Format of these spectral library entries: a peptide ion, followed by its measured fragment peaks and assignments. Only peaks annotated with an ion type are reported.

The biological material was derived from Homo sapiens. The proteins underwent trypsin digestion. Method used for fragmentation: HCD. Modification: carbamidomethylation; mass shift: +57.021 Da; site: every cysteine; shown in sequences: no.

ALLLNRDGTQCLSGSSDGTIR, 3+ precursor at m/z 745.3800
101.0715	10 [imm Q]
133.0433	14 [imm C(cam)]
157.1338	42 [a2]
175.1191	15 [y1]
185.1285	49 [b2]
199.1807	5 [int LL-CO]
201.1236	11 [int LS]
227.1752	4 [int LL]
298.2127	25 [b3]
446.2724	48 [y4]
561.3028	6 [y5]
621.8173	5 [b11++]
648.3322	13 [y6]
735.3628	18 [y7]
785.3884	5 [b15-NH3++]
792.3852	56 [y8]
796.4704	5 [b7]
861.4077	8 [y9-H2O]
879.4171	100 [y9]
903.4163	5 [y17-H2O++]
912.4190	21 [y17++]
954.5391	11 [b9]
960.4550	6 [y18-NH3++]
968.9612	30 [y18++]
992.5022	24 [y10]
1016.9955	5 [y19-NH3++]
1025.5032	32 [y19++]
1054.6013	5 [a10]
1082.5981	18 [b10]
1152.5222	14 [y11]
1242.6287	8 [b11]
Reliability: confident, 99%

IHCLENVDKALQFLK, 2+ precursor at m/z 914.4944
120.0803	6 [imm F]
129.1017	21 [y1-H2O]
130.0858	8 [y1-NH3]
147.1124	15 [y1]
157.1331	12 [int AL-CO]
185.1279	17 [int AL]
223.1545	24 [a2]
242.1488	7 [int LQ]
244.1285	6 [int DK]
246.1264	12 [int CL-CO]
251.1494	100 [b2]
260.1960	17 [y2]
274.1210	8 [int CL]
276.1336	5 [int QF]
298.0957	18 [int HC]
313.1851	5 [int ALQ]
389.2172	7 [int LQF]
393.1687	7 [b3-H2O]
403.1627	7 [int CLE]
407.2637	20 [y3]
411.1793	62 [b3]
517.2057	6 [int CLEN]
518.2949	7 [y4-NH3]
524.2639	9 [b4]
535.3220	11 [y4]
540.2220	8 [int HCLE]
590.7911	8 [b10++]
648.4051	10 [y5]
653.3051	12 [b5]
719.4430	11 [y6]
767.3461	10 [b6]
789.4169	10 [y13++]
847.5361	14 [y7]
857.9480	23 [y14++]
866.4144	16 [b7]
962.5632	15 [y8]
981.4406	11 [b8]
1061.6335	6 [y9]
1162.5615	5 [b10-H2O]
1175.6759	16 [y10]
1180.5734	8 [b10]
1293.6560	8 [b11]
1304.7144	17 [y11]
1417.7986	16 [y12]
1560.8075	6 [y13-NH3]
1577.8307	33 [y13]
Reliability: confident, 99%